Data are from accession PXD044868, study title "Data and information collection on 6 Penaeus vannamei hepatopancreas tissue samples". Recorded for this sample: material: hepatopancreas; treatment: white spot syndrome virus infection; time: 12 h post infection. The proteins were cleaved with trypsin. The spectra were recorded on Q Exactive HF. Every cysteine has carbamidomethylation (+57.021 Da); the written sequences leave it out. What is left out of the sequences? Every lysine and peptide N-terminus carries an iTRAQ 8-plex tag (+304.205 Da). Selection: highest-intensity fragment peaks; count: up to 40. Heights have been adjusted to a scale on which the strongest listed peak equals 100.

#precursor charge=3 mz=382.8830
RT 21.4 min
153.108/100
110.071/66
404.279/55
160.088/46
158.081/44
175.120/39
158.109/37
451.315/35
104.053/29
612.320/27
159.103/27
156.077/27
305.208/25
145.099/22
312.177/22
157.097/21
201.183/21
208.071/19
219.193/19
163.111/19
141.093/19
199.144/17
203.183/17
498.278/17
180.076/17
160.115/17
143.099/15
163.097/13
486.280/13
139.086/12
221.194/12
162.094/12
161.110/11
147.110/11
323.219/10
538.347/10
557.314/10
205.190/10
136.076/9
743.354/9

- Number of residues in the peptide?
  Length: 7 residues.

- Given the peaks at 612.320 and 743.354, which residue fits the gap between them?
  Measured gap 131.034 versus residue mass 131.040: a match to methionine (M).

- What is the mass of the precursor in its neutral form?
  A neutral mass of 1145.627 Da follows from (m/z − 1.00728) × 3.

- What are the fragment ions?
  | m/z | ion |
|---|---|
| 110.071 | imm. H |
| 404.279 | b1 |
| 175.120 | y1 |
| 104.053 | imm. M |
| 612.320 | y5 |
| 312.177 | y2 |
| 498.278 | y4 |
| 743.354 | y6 |

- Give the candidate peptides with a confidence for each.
  VMNSVHR, 98%

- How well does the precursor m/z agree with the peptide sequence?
  That is an error of -0.9 ppm, since the calculated m/z is 382.8833.

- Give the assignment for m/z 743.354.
  m/z 743.354 is due to y6, that is, the last 6 residues (MNSVHR), charge 1+.